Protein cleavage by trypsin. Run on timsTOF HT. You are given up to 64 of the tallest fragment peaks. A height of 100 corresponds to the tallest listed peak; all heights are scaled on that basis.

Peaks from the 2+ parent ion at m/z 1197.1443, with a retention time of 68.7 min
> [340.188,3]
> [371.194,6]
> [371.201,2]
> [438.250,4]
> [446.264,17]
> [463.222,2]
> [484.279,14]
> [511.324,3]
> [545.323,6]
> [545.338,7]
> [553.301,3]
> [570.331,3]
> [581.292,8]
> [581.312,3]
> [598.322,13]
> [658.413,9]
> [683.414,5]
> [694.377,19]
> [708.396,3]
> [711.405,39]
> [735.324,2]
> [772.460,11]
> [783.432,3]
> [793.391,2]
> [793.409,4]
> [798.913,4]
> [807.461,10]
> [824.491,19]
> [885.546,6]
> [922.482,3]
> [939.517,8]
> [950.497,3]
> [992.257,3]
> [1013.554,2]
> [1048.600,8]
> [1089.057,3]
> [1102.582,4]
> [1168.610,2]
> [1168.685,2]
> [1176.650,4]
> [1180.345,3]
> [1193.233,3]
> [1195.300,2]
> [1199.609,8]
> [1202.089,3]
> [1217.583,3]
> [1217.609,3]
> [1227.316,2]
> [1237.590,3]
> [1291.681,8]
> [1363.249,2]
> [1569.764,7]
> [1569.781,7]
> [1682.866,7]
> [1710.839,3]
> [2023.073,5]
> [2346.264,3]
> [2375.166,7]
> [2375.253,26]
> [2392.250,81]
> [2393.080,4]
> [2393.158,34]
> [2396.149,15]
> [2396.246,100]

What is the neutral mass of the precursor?
M = (m/z − 1.00728) × 2 = 2392.274 Da.

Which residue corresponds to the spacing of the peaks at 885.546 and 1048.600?
The gap is 163.054, which matches tyrosine (Y), residue mass 163.063.

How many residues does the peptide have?
The peptide has 21 residues.

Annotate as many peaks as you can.
b4 371.194
y4 446.264
b5 484.279
b6-NH3 581.292
b6 598.322
y6 658.413
a7 683.414
b7-NH3 694.377
b7 711.405
y7 772.460
b8-NH3 807.461
b8 824.491
y8 885.546
b9-NH3 922.482
b9 939.517
y9 1048.600
b10 1102.582
b11-H2O 1199.609
b11 1217.609
y11 1291.681
y13 1569.781
y14 1682.866
y17 2023.073

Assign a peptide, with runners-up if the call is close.
#1 AAEVLNILDYDQYLNIVDLAK: 0.99